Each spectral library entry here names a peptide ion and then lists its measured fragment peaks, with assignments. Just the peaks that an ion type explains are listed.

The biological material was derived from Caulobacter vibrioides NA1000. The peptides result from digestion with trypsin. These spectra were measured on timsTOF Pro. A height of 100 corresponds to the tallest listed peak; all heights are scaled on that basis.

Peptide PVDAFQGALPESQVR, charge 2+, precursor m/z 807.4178
312.155; 8 = b3
355.198; 2 = a4
383.193; 8 = b4
462.199; 1 = DAFQ internal
489.278; 2 = y4
502.265; 5 = a5
530.260; 8 = b5
618.321; 1 = y5
641.300; 2 = b6-NH3
658.317; 11 = b6
687.350; 1 = a7
697.328; 2 = b7-H2O
715.333; 2 = b7
715.372; 36 = y6
758.383; 3 = a8
769.356; 1 = b8-NH3
786.375; 8 = b8
798.413; 2 = p-H2O 2+
828.457; 11 = y7
881.443; 2 = b9-H2O
899.460; 10 = b9
899.489; 6 = y8
956.516; 10 = y9
1066.571; 1 = y10-H2O
1084.570; 9 = y10
1231.638; 4 = y11
1302.683; 3 = y12
1417.718; 2 = y13
1613.831; 100 = p
Posterior probability: 99%